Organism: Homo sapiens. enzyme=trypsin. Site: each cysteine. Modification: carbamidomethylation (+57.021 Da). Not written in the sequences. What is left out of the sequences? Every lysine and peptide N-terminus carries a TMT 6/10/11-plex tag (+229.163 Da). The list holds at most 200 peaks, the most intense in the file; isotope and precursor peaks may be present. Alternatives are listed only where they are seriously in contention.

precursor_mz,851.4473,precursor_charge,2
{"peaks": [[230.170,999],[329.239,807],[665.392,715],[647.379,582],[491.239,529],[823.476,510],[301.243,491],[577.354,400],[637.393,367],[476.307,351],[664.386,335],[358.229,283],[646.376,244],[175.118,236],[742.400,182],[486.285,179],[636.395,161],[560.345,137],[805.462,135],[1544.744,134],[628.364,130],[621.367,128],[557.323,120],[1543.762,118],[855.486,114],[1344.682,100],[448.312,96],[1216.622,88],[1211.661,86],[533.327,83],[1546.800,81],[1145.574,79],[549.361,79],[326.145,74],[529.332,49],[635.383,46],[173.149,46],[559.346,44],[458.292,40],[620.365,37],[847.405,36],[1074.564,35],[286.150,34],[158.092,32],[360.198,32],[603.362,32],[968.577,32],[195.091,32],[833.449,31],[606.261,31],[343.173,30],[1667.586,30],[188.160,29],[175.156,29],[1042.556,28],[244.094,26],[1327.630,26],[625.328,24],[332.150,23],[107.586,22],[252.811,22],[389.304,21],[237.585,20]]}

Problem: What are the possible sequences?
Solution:
#1 QQAANLLQDMGQR (very strong)

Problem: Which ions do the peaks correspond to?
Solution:
158.092  y1-NH3
175.118  y1
230.170  cleaved tag
286.150  y2-NH3
343.173  y3-NH3
358.229  b1
360.198  y3
458.292  a2
486.285  b2
491.239  y4
529.332  a3
557.323  b3
606.261  y5
628.364  b4
742.400  b5
847.405  y7
855.486  b6
968.577  b7
1145.574  y10
1211.661  b9
1216.622  y11
1327.630  y12-NH3
1344.682  y12

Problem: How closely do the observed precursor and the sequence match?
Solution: We calculate m/z 851.4488, so the error is -1.8 ppm.

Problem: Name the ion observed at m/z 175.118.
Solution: The ion observed at m/z 175.118 is y1. It represents the last residue (R), charge 1+.

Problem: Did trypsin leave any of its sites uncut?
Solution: Zero missed sites.